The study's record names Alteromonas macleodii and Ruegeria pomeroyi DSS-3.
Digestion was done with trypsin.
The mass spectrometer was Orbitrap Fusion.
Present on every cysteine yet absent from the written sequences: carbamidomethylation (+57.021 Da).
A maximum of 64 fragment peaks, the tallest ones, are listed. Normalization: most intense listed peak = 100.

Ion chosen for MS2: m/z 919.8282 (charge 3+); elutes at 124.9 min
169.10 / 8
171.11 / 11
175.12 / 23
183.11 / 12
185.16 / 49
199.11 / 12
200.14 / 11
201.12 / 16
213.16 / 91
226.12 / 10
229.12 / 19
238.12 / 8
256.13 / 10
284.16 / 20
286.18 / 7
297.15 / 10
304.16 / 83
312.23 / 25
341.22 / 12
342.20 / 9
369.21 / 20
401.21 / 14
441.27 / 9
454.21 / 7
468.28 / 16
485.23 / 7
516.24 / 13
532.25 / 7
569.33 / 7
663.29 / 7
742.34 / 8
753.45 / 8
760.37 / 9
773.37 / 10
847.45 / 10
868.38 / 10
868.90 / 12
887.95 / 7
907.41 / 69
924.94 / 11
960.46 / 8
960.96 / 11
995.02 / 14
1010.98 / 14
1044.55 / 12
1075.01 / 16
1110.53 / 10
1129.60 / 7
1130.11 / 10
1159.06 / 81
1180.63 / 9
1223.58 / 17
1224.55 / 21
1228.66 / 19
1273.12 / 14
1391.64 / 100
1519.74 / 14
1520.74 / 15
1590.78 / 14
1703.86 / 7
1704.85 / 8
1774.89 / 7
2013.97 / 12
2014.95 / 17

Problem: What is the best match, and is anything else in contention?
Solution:
- LSTPTGLVTLALAKPSSNVPFMMPER (confidence 0.99)

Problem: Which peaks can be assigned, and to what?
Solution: internal GL = 171.11; y1 = 175.12; b2-H2O = 183.11; internal TP = 199.11; internal AK = 200.14; b2 = 201.12; internal PTG-H2O = 238.12; internal PTG = 256.13; b3-H2O = 284.16; internal TLA = 286.18; y2 = 304.16; internal PTGL = 369.21; y3 = 401.21; y7++ = 454.21; internal PTGLV = 468.28; y4 = 532.25; internal PTGLVT = 569.33; y5 = 663.29; y13++ = 760.37; y16++ = 887.95; y7 = 907.41; y18++ = 995.02; y19++ = 1044.55; y21++ = 1129.60; y21++ isotope = 1130.11; y23++ = 1228.66; y12 = 1391.64; y13 = 1519.74; y13 isotope = 1520.74; y14 = 1590.78; y15 = 1703.86; y16 = 1774.89
Further peaks fit a co-eluting peptide: VLVEPAGATALAALMCGAYRPEPDER (3+), giving b2 = 213.16; b3 = 312.23; b4 = 441.27; y4 = 516.24; y6 = 742.34